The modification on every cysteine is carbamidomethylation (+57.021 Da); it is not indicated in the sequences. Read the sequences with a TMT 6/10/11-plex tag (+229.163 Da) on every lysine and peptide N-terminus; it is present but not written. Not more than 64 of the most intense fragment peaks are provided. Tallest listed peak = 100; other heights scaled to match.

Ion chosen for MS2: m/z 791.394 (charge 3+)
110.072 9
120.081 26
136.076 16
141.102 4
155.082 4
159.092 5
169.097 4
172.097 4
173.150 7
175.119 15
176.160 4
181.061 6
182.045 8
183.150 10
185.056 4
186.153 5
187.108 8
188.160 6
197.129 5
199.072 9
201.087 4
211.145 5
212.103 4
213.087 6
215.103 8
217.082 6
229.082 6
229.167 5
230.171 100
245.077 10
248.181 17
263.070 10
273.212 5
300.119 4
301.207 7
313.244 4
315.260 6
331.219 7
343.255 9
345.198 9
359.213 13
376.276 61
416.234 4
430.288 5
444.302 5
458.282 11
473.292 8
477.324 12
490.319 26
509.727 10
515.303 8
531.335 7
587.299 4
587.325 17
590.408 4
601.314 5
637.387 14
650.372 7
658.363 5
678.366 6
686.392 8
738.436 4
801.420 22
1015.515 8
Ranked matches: {"EVEVDVDELDM(ox)DTFNK": "99%"}
Modifications: oxidation on M11
Bonds covered: 10 of 15
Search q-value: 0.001
Organism: Emiliania huxleyi
Ion assignments: 120.081 is imm(F); 230.171 is whole tag; 331.219 is a1; 359.213 is b1; 376.276 is y1; 430.288 is a2; 458.282 is b2; 473.292 is y2-NH3; 490.319 is y2; 587.325 is b3; 637.387 is y3; 686.392 is b4; 738.436 is y4; 801.420 is b5; 1015.515 is b7

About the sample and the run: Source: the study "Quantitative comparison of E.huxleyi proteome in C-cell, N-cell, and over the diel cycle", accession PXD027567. The sample was taken from Emiliania huxleyi. The digest was prepared with trypsin. Peptides were fragmented with HCD and the spectra were recorded on Q Exactive HF.